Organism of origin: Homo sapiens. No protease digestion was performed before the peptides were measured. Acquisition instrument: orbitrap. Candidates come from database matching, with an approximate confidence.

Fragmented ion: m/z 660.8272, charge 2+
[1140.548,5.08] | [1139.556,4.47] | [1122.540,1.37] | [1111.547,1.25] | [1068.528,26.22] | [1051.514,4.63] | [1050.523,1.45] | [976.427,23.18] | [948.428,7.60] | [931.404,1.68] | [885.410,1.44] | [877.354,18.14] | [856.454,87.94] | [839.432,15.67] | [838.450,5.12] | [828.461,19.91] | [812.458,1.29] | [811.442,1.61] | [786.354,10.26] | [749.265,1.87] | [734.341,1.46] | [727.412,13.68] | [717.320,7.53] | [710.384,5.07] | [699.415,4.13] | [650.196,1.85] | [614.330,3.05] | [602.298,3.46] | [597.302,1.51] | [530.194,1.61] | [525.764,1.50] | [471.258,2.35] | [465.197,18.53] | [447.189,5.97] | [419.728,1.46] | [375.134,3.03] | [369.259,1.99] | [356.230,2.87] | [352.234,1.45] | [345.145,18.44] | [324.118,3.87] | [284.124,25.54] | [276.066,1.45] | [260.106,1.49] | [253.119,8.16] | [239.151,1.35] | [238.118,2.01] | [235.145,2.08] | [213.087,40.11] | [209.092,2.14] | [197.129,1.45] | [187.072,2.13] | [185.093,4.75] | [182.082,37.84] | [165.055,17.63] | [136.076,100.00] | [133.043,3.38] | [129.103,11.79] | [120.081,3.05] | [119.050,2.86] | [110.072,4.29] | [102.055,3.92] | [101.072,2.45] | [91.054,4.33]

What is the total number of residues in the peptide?
Its length is 11 residues.

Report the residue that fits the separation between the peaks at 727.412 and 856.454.
Measured gap 129.042 versus residue mass 129.043: a match to glutamate (E).

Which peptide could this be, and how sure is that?
QLRESLEPDAY
Conf.: 99%

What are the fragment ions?
101.072: a1
102.055: imm E
136.076: imm Y
182.082: y1
185.093: int PD-CO
187.072: int DA
213.087: int PD
253.119: y2
284.124: int PDA
419.728: b7-H2O 2+
447.189: y4-H2O
465.197: y4
525.764: b9-H2O 2+
597.302: b5-NH3
614.330: b5
699.415: a6
710.384: b6-NH3
727.412: b6
828.461: a7
838.450: b7-H2O
839.432: b7-NH3
856.454: b7
1050.523: b9-H2O
1051.514: b9-NH3
1068.528: b9
1122.540: b10-NH3
1139.556: b10